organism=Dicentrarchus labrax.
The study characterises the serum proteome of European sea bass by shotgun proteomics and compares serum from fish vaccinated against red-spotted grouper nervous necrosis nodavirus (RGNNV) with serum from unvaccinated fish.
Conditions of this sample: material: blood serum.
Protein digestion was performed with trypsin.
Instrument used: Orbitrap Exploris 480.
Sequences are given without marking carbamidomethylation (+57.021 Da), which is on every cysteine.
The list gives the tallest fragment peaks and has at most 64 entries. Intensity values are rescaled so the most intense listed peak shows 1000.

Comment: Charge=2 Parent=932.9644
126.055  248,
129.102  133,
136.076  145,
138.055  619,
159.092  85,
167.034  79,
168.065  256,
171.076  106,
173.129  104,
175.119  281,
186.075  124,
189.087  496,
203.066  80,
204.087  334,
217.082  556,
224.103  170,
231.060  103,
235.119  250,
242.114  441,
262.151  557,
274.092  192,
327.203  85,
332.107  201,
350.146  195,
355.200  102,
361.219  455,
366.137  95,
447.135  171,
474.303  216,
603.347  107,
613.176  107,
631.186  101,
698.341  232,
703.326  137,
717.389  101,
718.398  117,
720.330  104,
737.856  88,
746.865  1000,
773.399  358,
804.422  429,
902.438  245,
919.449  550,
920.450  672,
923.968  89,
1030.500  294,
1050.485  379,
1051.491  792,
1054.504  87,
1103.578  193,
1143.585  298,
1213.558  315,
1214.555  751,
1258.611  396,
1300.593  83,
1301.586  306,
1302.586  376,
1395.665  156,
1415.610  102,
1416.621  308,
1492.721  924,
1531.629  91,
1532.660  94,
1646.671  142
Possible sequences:
- ATSIPHDIQEPVECLR	secure
Modified residues: only the fixed ones
Molecular formula: C79H129N23O27S
Precursor error: -0.3 ppm
Intensity explained: 30%
Cleavages seen: 8 of 15
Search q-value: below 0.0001
Source protein: Alpha-2-macroglobulin (LOC127362163, A0A8P4KEH9)
Protein positions: 638-653
Precursor neutral mass: 1863.914 Da
Peak labels:
746.865  y12²⁺
1492.721  y12
242.114  b3-H2O
1258.611  y10
773.399  y6
1143.585  y9
1030.500  y8
175.119  y1
902.438  y7
698.341  y11²⁺
350.146  int(PHD)
1395.665  y11
720.330  int(PHDIQE)
355.200  b4-H2O
923.968  parent-H2O²⁺
737.856  y12-H2O²⁺